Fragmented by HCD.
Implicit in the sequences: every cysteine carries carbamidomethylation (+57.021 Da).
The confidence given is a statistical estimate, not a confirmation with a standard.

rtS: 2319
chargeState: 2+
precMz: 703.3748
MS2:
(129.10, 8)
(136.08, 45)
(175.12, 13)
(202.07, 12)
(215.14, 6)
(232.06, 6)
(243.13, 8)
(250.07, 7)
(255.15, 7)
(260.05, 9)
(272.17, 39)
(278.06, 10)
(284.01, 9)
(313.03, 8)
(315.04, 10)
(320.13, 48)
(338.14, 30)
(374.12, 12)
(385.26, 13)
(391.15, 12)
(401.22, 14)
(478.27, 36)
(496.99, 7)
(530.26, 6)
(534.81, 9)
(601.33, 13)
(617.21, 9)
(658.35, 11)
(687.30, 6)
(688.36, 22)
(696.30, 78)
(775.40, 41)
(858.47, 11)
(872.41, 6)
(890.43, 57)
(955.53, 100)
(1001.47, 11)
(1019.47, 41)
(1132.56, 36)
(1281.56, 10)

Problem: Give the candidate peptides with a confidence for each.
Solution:
#1 SSYLPSIKEPER: 95%

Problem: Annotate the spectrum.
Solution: 175.12 y1, 401.22 y3, 530.26 y4, 658.35 y5, 858.47 y7, 955.53 y8, 478.27 y8++, 534.81 y9++, 338.14 b3, 320.13 b3-H2O, 136.08 imm(Y)

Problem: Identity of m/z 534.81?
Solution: m/z 534.81, ion y9++, the last 9 residues (LPSIKEPER), charge 2+.

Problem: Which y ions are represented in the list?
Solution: y1, y3, y4, y5, y7, y8 and y9.